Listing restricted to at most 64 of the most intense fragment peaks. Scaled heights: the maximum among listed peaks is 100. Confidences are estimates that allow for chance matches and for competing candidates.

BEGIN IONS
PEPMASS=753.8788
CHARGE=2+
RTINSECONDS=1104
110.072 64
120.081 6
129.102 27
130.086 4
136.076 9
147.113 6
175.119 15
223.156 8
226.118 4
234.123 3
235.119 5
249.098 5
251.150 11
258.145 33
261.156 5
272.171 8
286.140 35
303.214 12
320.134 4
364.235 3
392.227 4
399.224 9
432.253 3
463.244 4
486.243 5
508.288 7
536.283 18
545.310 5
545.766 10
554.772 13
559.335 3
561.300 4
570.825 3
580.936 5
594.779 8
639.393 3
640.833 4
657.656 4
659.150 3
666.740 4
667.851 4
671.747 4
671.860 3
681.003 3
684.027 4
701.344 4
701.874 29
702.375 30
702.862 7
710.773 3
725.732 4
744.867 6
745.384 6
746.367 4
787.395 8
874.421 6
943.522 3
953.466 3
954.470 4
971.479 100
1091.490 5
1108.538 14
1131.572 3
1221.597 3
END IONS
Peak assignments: y1 = 175.119, y2 = 303.214, y3 = 432.253, y4 = 561.300, y6 = 787.395, y7 = 874.421, y8 = 971.479, y8++ = 486.243, y9 = 1108.538, y9++ = 554.772, y11++ = 667.851, b2 = 286.140, b3 = 399.224, b4 = 536.283, y8-H2O = 953.466, y9-H2O++ = 545.766, a2 = 258.145, a4 = 508.288, internal LH-CO = 223.156, internal HP = 235.119, internal LH = 251.150, internal LLH = 364.235, H immonium = 110.072, y8-H2O iso1 = 954.470
Peptide: (cam)-DLLHPSPEEEKR
How sure: 0.75
Also possible: D(cam)LLHPSPEEEKR 0.15
Organism: Homo sapiens
Neutral mass: 1505.743 Da

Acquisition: Sample source (organism): Homo sapiens. Sample conditions: strain: HEK293T; material: cells; treatment: paclitaxel (mitotic arrest); time: mitosis; medium: DMEM with 10% fetal bovine serum; extract: anti-FLAG immunoprecipitation, in-gel digest. Proteins were cut into peptides with trypsin. The fragmentation method was HCD, and the measurements were made on Q Exactive HF.